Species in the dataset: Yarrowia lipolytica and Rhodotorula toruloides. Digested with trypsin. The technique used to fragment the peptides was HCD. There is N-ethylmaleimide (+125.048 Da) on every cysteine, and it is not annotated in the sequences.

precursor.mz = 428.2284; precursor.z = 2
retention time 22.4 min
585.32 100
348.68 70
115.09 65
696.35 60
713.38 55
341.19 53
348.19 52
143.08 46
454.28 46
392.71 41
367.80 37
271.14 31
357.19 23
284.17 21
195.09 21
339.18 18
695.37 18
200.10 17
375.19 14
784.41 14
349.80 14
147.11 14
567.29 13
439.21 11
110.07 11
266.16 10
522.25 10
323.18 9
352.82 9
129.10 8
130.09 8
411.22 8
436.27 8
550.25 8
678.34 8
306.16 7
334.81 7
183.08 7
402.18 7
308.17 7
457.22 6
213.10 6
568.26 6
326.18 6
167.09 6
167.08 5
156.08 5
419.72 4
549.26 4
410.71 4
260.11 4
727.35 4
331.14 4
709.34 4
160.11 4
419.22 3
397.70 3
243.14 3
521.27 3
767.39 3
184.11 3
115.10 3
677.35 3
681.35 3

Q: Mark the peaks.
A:
110.07 → immonium H
115.09 → a2+
129.10 → y1-H2O+
130.09 → y1-NH3+
143.08 → b2+
147.11 → y1+
167.09 → internal GH-CO
195.09 → internal GH
200.10 → internal AQ
243.14 → a3+
260.11 → internal QM
266.16 → y2-H2O+
271.14 → b3+
284.17 → y2+
308.17 → internal IGH
323.18 → y3-H2O+
331.14 → internal AQM
341.19 → y3+
348.68 → y6-NH3++
357.19 → y6++
392.71 → y7++
402.18 → b4+
419.22 → prec-H2O++
419.72 → prec-NH3++
436.27 → y4-H2O+
439.21 → internal MIGH
454.28 → y4+
585.32 → y5+
681.35 → a7+
696.35 → y6-NH3+
709.34 → b7+
713.38 → y6+
767.39 → y7-NH3+
784.41 → y7+

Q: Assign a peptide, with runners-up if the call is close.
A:
- AAQMIGHK (0.99)

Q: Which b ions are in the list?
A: b2, b3, b4 and b7.

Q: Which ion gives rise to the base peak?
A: m/z 585.32 = y5+; the last 5 residues (MIGHK), charge 1+.